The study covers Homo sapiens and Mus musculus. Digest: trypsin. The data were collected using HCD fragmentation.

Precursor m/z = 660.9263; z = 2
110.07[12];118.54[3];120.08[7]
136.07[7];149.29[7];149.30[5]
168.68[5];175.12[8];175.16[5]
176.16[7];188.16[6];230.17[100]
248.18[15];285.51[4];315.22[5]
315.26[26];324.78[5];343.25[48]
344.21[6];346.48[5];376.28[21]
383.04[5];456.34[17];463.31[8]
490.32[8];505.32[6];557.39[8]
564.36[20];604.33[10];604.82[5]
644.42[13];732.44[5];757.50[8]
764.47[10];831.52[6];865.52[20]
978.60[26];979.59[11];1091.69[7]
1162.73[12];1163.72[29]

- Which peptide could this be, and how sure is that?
  [TMT6plex]-LLTSITSK[TMT6plex] (99%)

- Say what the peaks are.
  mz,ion
230.17,whole tag
315.26,a1
343.25,b1
376.28,y1
456.34,b2
463.31,y2
557.39,b3
564.36,y3
644.42,b4
757.50,b5
764.47,y5
865.52,y6
978.60,y7

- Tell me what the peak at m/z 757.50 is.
  It is b5 at m/z 757.50: the first 5 residues (LLTSI), charge 1+.

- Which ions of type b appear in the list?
  b1, b2, b3, b4 and b5.